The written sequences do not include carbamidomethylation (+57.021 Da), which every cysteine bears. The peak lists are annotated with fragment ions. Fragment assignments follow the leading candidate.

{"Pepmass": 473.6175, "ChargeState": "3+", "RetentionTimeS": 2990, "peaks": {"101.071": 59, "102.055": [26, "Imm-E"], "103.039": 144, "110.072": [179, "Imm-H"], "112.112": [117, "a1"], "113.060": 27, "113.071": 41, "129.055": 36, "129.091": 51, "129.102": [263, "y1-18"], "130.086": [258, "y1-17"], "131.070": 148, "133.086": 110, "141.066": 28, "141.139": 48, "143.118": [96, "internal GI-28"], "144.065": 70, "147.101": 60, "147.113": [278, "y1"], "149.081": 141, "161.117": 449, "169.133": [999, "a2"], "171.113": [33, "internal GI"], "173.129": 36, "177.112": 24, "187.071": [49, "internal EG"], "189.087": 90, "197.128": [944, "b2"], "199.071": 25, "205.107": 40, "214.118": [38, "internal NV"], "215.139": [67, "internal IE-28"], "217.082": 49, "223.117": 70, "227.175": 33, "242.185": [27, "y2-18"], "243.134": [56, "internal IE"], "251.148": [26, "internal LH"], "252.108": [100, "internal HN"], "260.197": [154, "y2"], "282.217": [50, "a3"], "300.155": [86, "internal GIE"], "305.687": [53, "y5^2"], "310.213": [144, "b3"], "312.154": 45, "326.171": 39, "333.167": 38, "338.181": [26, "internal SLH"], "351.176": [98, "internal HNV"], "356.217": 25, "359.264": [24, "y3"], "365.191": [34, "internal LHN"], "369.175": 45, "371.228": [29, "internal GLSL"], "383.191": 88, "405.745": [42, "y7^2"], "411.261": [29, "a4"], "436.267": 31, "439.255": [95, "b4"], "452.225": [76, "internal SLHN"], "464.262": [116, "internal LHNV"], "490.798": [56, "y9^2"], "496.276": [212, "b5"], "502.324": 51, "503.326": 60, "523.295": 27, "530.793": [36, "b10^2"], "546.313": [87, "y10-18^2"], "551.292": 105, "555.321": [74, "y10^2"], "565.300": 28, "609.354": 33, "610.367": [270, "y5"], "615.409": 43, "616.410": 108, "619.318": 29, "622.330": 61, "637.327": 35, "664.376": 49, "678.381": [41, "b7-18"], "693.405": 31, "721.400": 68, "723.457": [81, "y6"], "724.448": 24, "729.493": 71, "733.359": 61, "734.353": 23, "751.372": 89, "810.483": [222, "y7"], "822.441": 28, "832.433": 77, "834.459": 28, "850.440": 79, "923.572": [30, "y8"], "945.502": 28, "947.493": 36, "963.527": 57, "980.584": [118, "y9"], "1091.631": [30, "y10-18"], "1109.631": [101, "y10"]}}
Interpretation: (+26)-LGIEGLSLHNVLK
Chance of being right: 0.90
Calculated monoisotopic mass: 1417.8293 Da | Mass error: +1.0 ppm | Share of listed intensity explained: 64% | Cleavages seen: 10 of 12 | Precursor neutral mass: 1417.831 Da | Residues whose order the peaks leave open: L1-G2, H9-N10

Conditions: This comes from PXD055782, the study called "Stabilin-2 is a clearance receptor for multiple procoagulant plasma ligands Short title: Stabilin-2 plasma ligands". Species of origin: Homo sapiens. The sample: material: cultured cells incubated with human plasma; treatment: human plasma and biotin (TurboID proximity labeling); extract: streptavidin pull-down of biotinylated proteins. Enzymatic digestion was performed using trypsin. The measurements used Q Exactive as the mass spectrometer and HCD for fragmentation.